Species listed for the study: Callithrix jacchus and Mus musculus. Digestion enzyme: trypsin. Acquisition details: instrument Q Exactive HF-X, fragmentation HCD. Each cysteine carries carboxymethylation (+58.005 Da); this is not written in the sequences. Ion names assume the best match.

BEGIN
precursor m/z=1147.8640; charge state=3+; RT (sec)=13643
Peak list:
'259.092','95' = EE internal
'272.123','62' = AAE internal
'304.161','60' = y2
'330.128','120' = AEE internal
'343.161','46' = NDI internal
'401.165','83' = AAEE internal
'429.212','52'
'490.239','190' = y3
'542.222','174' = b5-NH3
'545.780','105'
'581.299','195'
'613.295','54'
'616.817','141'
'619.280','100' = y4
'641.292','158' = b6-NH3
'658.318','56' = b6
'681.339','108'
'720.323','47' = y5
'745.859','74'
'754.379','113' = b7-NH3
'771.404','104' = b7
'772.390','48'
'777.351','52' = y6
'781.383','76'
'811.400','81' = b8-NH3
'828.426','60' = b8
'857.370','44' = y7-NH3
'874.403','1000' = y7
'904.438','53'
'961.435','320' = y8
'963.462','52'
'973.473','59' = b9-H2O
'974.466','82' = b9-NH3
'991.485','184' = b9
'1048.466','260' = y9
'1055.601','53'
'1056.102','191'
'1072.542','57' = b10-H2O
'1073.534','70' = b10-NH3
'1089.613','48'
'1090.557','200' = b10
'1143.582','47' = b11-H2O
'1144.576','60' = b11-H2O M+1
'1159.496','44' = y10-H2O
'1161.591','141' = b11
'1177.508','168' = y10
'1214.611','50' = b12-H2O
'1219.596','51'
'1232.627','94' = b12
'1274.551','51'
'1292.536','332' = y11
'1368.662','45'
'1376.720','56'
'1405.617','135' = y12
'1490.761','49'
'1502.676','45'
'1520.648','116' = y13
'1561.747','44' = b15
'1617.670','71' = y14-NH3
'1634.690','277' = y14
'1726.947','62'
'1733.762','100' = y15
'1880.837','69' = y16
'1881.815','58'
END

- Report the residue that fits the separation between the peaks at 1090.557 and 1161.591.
  The gap amounts to 71.034; the matching residue is alanine (A) at residue mass 71.037.

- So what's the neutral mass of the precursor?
  Using (m/z − 1.00728) × 3, the mass is 3440.570 Da.

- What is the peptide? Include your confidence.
  QPFADVIGYVAAEEAFVNDIDESSPGTEWER (confidence 99%)

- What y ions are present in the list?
  y2, y3, y4, y5, y6, y7, y8, y9, y10, y11, y12, y13, y14, y15 and y16.

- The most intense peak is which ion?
  Assignment for m/z 874.403: y7, i.e. the last 7 residues (PGTEWER), charge 1+.

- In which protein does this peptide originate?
  Clathrin light chain (CLTA, U3EBK3, Callithrix jacchus), residues 171 to 201.